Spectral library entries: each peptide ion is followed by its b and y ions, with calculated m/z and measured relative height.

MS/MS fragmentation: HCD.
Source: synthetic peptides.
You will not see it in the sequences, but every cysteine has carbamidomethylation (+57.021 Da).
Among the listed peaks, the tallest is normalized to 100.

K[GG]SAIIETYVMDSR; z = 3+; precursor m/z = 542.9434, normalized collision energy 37
mz[175.119]=14 = y1
mz[262.151]=100 = y2
mz[330.177]=4 = b2
mz[377.178]=18 = y3
mz[401.214]=12 = b3
mz[508.218]=60 = y4
mz[514.298]=34 = b4
mz[607.287]=64 = y5
mz[627.382]=18 = b5
mz[756.425]=10 = b6
mz[770.350]=28 = y6
mz[871.398]=19 = y7
mz[1000.440]=5 = y8
mz[1020.536]=2 = b8

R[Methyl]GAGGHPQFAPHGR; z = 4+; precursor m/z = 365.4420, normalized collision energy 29
mz[175.119]=18 = y1
mz[185.103]=7 = y3(2+)
mz[232.140]=45 = y2
mz[233.630]=32 = y4(2+)
mz[269.148]=2 = y5(2+)
mz[275.646]=17 = b6(2+)
mz[303.828]=33 = y8(3+)
mz[324.172]=6 = b7(2+)
mz[342.682]=2 = y6(2+)
mz[356.204]=6 = b4
mz[369.199]=46 = y3
mz[388.202]=74 = b8(2+)
mz[413.226]=100 = b5
mz[455.238]=10 = y8(2+)
mz[461.736]=32 = b9(2+)
mz[466.252]=67 = y4
mz[497.254]=15 = b10(2+)
mz[537.289]=21 = y5
mz[550.284]=62 = b6
mz[552.278]=3 = y10(2+)
mz[684.358]=46 = y6
mz[812.416]=16 = y7

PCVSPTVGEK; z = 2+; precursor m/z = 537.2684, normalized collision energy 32
mz[147.113]=22 = y1
mz[258.091]=100 = b2
mz[267.150]=1 = y5(2+)
mz[276.155]=6 = y2
mz[333.177]=31 = y3
mz[357.159]=23 = b3
mz[432.245]=16 = y4
mz[444.191]=14 = b4
mz[488.742]=7 = y9(2+)
mz[533.293]=4 = y5
mz[630.346]=54 = y6
mz[642.292]=6 = b6
mz[717.378]=84 = y7
mz[741.360]=1 = b7
mz[816.446]=89 = y8
mz[976.477]=62 = y9

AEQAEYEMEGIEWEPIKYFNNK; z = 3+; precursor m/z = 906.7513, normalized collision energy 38
mz[147.113]=19 = y1
mz[201.087]=100 = b2
mz[261.156]=34 = y2
mz[329.146]=91 = b3
mz[375.199]=32 = y3
mz[400.183]=24 = b4
mz[522.267]=42 = y4
mz[529.225]=9 = b5
mz[685.330]=63 = y5
mz[813.425]=47 = y6
mz[926.509]=9 = y7
mz[1023.562]=94 = y8
mz[1152.605]=18 = y9
mz[1338.684]=16 = y10
mz[1467.727]=17 = y11
mz[1637.832]=10 = y13

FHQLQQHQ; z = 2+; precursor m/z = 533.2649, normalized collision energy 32
mz[147.076]=16 = y1
mz[284.135]=32 = y2
mz[285.135]=100 = b2
mz[412.194]=10 = y3
mz[413.193]=28 = b3
mz[459.731]=49 = y7(2+)
mz[460.230]=16 = b7(2+)
mz[540.253]=7 = y4
mz[653.337]=26 = y5
mz[654.336]=11 = b5
mz[781.395]=37 = y6
mz[782.394]=23 = b6

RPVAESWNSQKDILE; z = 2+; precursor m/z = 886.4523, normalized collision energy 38
mz[148.060]=9 = y1
mz[254.161]=9 = b2
mz[261.145]=10 = y2
mz[353.230]=13 = b3
mz[413.714]=4 = b7(2+)
mz[424.267]=8 = b4
mz[470.735]=8 = b8(2+)
mz[514.251]=14 = b9(2+)
mz[553.309]=27 = b5
mz[617.350]=4 = y5
mz[640.341]=33 = b6
mz[642.328]=6 = b11(2+)
mz[699.842]=100 = b12(2+)
mz[756.384]=9 = b13(2+)
mz[826.421]=40 = b7
mz[940.464]=45 = b8
mz[1027.496]=32 = b9
mz[1155.554]=45 = b10
mz[1283.649]=6 = b11
mz[1398.676]=9 = b12

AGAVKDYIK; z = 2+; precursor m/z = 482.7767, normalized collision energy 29
mz[129.066]=29 = b2
mz[147.113]=100 = y1
mz[200.103]=40 = b3
mz[260.197]=12 = y2
mz[299.171]=16 = b4
mz[333.695]=3 = y5(2+)
mz[383.229]=17 = y6(2+)
mz[418.747]=47 = y7(2+)
mz[423.260]=30 = y3
mz[427.266]=2 = b5
mz[447.258]=98 = y8(2+)
mz[538.287]=29 = y4
mz[542.293]=31 = b6
mz[666.382]=69 = y5
mz[705.357]=51 = b7
mz[765.451]=36 = y6
mz[818.441]=35 = b8
mz[836.488]=19 = y7
mz[893.509]=10 = y8

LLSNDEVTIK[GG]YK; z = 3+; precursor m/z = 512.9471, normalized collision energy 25
mz[147.113]=6 = y1
mz[227.175]=24 = b2
mz[310.176]=25 = y2
mz[314.207]=2 = b3
mz[333.203]=7 = y4(2+)
mz[383.727]=16 = y5(2+)
mz[433.261]=6 = y6(2+)
mz[543.277]=14 = b5
mz[552.314]=72 = y3
mz[555.295]=3 = y8(2+)
mz[612.317]=4 = y9(2+)
mz[655.833]=53 = y10(2+)
mz[665.398]=50 = y4
mz[672.320]=35 = b6
mz[712.375]=22 = y11(2+)
mz[766.446]=100 = y5
mz[771.388]=12 = b7
mz[865.514]=20 = y6
mz[872.436]=5 = b8
mz[994.557]=7 = y7
mz[1109.584]=6 = y8

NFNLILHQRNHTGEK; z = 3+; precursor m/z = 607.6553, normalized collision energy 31
mz[147.113]=12 = y1
mz[262.119]=22 = b2
mz[333.177]=3 = y3
mz[376.162]=11 = b3
mz[434.225]=5 = y4
mz[485.247]=5 = y8(2+)
mz[489.246]=5 = b4
mz[553.776]=18 = y9(2+)
mz[602.330]=11 = b5
mz[610.318]=30 = y10(2+)
mz[666.860]=30 = y11(2+)
mz[723.402]=36 = y12(2+)
mz[780.424]=100 = y13(2+)
mz[837.927]=4 = b14(2+)
mz[841.427]=3 = y7
mz[853.958]=11 = y14(2+)
mz[969.486]=4 = y8
mz[1106.545]=3 = y9

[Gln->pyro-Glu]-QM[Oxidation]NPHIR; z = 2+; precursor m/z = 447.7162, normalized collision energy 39
mz[175.119]=45 = y1
mz[259.075]=30 = b2
mz[261.661]=57 = y4(2+)
mz[288.203]=67 = y2
mz[318.682]=3 = y5(2+)
mz[373.118]=10 = b3
mz[425.262]=46 = y3
mz[522.315]=100 = y4
mz[607.229]=2 = b5
mz[636.358]=21 = y5

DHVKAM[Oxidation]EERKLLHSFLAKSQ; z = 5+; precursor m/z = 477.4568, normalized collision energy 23
mz[147.076]=26 = y1
mz[234.108]=11 = y2
mz[253.093]=37 = b2
mz[273.666]=15 = y5(2+)
mz[347.200]=7 = y6(2+)
mz[352.162]=7 = b3
mz[362.203]=11 = y3
mz[390.716]=19 = y7(2+)
mz[414.189]=7 = b7(2+)
mz[433.241]=81 = y4
mz[480.257]=4 = b4
mz[519.635]=15 = y13(3+)
mz[535.284]=96 = b13(3+)
mz[546.325]=100 = y5
mz[564.295]=37 = b14(3+)
mz[613.317]=26 = b15(3+)
mz[635.340]=4 = y16(3+)
mz[674.691]=4 = b17(3+)
mz[693.393]=11 = y6

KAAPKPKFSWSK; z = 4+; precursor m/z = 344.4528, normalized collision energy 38
mz[147.113]=45 = y1
mz[234.145]=100 = y2
mz[271.176]=15 = b3
mz[297.192]=10 = b6(2+)
mz[368.229]=5 = b4
mz[420.224]=25 = y3
mz[440.240]=5 = y7(2+)
mz[507.256]=30 = y4
mz[654.325]=40 = y5
mz[782.420]=25 = y6
mz[879.472]=15 = y7

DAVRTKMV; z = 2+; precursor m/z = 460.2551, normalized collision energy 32
mz[118.086]=18 = y1
mz[187.071]=21 = b2
mz[249.127]=23 = y2
mz[401.716]=48 = b7(2+)
mz[402.742]=13 = y7(2+)
mz[442.241]=10 = b4
mz[543.289]=6 = b5
mz[634.370]=19 = y5
mz[671.383]=100 = b6
mz[733.439]=17 = y6
mz[802.424]=22 = b7

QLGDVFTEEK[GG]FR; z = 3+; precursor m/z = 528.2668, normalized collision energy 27
mz[175.119]=14 = y1
mz[242.150]=9 = b2
mz[282.666]=4 = y3(2+)
mz[322.187]=34 = y2
mz[347.188]=7 = y4(2+)
mz[411.709]=10 = y5(2+)
mz[414.198]=6 = b4
mz[462.233]=50 = y6(2+)
mz[513.267]=26 = b5
mz[535.767]=54 = y7(2+)
mz[564.325]=48 = y3
mz[585.301]=21 = y8(2+)
mz[642.815]=6 = y9(2+)
mz[660.335]=14 = b6
mz[671.325]=43 = y10(2+)
mz[693.368]=91 = y4
mz[727.867]=6 = y11(2+)
mz[822.410]=100 = y5
mz[890.425]=2 = b8
mz[923.458]=91 = y6
mz[1070.526]=23 = y7